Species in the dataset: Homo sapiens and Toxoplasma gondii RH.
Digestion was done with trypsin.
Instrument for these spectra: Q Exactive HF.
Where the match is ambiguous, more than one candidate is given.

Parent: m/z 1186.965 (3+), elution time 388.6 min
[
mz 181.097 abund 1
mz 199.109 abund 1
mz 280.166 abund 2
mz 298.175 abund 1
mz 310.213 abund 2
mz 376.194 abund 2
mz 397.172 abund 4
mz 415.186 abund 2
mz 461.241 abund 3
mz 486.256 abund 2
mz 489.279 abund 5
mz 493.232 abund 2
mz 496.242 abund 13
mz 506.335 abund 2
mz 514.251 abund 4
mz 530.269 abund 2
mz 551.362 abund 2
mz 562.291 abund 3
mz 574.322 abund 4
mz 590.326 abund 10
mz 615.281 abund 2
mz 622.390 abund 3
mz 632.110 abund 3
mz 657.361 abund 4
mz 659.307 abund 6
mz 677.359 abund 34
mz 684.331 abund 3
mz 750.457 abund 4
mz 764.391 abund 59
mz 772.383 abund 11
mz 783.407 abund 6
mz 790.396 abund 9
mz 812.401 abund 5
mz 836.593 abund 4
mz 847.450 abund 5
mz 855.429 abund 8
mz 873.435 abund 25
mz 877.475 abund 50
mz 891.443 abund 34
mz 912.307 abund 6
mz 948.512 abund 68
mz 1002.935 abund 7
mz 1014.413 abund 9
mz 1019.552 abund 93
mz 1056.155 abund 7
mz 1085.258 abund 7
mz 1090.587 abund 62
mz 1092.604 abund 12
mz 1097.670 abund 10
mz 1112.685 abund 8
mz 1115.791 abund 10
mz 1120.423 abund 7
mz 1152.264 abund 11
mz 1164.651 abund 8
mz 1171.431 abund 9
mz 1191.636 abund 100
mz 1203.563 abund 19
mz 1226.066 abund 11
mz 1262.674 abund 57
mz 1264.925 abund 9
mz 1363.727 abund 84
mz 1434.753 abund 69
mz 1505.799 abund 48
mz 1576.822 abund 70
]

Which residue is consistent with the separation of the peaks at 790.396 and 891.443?
Here the gap is 101.047, a match for threonine (T) with its residue mass of 101.048.

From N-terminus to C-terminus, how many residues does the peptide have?
It contains 36 residues.

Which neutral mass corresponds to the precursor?
M = (m/z − 1.00728) × 3 = 3557.873 Da.

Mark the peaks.
  181.097 TP-H2O internal
  199.109 TP internal
  280.166 PTV-H2O internal
  298.175 PTV internal
  310.213 PLV internal
  376.194 y3
  397.172 b4-H2O
  415.186 b4
  461.241 PTVY internal
  486.256 a5
  489.279 y4
  496.242 b5-H2O
  514.251 b5
  574.322 PTVYL internal
  590.326 y5
  659.307 b6-H2O
  677.359 y6
  764.391 y7
  772.383 b7-H2O
  790.396 b7
  873.435 b8-H2O
  877.475 y8
  891.443 b8
  948.512 y9
  1019.552 y10
  1090.587 y11
  1191.636 y12
  1262.674 y13
  1363.727 y14
  1434.753 y15
  1505.799 y16
  1576.822 y17

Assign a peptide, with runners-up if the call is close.
DTPTVYLTPLVLGAAQDQVAAATATAAAISSTLNSR
Reliability: firm, 99%

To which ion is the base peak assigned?
m/z: 1191.636 | Ion: y12 | Description: the last 12 residues (TAAAISSTLNSR), charge 1+